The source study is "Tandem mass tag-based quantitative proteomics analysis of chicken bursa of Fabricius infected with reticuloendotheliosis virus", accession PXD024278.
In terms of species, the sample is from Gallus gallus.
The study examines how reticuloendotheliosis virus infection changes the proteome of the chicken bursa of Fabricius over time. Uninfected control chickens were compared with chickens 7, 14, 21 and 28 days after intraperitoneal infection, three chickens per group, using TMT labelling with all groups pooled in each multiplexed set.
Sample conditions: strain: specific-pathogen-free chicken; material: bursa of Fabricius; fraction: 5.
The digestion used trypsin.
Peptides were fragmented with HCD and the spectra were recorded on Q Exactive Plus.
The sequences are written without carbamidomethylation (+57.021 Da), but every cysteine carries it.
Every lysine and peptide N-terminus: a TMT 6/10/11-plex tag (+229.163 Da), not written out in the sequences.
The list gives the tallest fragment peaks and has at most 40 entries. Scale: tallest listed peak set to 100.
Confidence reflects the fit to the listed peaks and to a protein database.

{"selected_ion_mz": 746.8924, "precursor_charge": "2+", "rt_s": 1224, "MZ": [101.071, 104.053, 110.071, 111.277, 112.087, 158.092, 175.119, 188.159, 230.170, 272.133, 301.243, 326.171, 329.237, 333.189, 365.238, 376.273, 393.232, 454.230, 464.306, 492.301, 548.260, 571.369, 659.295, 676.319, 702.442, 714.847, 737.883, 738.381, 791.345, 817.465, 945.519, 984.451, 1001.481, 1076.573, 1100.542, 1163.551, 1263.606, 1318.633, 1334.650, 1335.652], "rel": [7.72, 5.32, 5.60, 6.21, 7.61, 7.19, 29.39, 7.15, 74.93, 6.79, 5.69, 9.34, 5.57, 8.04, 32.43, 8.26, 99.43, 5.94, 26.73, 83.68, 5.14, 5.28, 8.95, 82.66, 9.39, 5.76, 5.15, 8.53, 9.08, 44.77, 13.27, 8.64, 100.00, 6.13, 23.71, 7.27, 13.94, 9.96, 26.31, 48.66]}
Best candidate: YVPLDQMQNR (prob. 99%)
PTMs: only the fixed ones
Monoisotopic mass: 1491.7707 Da
Error: -0.3 ppm
Explained intensity: 82%
Cleavages seen: 7 of 9
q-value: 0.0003
From protein: Aminoacyl tRNA synthetase complex interacting multifunctional protein 1 (AIMP1, A0A8V0XU23)
Position in protein: 225-234
Taxon: Gallus gallus
Measured neutral mass: 1491.770 Da
Residues whose order the peaks leave open: P3-L4, Q8-N9
Fragment assignments:
  175.119 y1
  548.260 y4
  676.319 y5
  791.345 y6
  1001.481 y8
  1100.542 y9
  393.232 b1
  492.301 b2
  702.442 b4
  817.465 b5
  945.519 b6
  1076.573 b7
  158.092 y1-NH3
  272.133 y2-NH3
  659.295 y5-NH3
  984.451 y8-NH3
  365.238 a1
  464.306 a2
  737.883 parent-H2O^2+
  738.381 parent-NH3^2+
  326.171 PLD internal
  454.230 PLDQ internal
  101.071 imm. Q
  104.053 imm. M
  112.087 imm. R-NH3
  230.170 cleaved tag